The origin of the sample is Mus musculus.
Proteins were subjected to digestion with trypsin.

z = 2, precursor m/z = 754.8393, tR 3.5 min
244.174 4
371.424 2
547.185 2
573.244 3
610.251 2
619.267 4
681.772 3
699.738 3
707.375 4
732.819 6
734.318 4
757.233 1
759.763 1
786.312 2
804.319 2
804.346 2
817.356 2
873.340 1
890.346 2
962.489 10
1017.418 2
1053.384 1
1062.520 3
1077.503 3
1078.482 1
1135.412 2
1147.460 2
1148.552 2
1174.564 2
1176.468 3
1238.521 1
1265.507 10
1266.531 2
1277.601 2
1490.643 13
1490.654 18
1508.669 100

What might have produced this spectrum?
1. C(cam)AEADKESC(cam)LTPK (confident)

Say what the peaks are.
547.185 b5, 681.772 b12^2, 786.312 b7-H2O, 804.319 b7, 817.356 y7-NH3, 873.340 b8-H2O, 962.489 y8, 1077.503 y9, 1147.460 b10-NH3, 1148.552 y10, 1265.507 b11, 1277.601 y11, 1508.669 parent

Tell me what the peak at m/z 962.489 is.
m/z 962.489 represents y8, namely the last 8 residues (KESCLTPK), charge 1+.

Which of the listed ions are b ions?
b5, b7, b11 and b12.

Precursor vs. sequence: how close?
The calculated m/z is 754.8396, so the error is -0.4 ppm.